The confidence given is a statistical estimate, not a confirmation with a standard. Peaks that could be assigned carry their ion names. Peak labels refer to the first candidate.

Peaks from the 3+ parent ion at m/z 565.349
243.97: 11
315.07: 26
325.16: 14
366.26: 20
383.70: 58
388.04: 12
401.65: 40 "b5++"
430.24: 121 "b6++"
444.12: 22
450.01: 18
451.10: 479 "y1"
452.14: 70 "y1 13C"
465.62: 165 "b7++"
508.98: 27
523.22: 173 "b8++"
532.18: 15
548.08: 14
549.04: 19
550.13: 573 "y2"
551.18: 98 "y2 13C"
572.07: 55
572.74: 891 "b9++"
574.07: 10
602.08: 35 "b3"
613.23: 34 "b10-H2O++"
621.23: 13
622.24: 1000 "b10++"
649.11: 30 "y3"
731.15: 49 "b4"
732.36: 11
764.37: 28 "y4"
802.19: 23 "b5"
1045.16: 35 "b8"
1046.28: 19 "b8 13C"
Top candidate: (+304.21)-ALIEAGADVVK(+304.21) (confidence 99%)
Modified residues: a TMTpro tag on the N-terminus and a TMTpro tag on K11
Theoretical neutral mass: 1693.0271 Da
Matched intensity: 92%
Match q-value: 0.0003
Neutral mass: 1693.025 Da

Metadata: Organism of origin: Bacillus phage SPO1. Enzyme: trypsin. Spectra were recorded on Orbitrap Eclipse using CID fragmentation. Fragment tolerance: 0.5 m/z.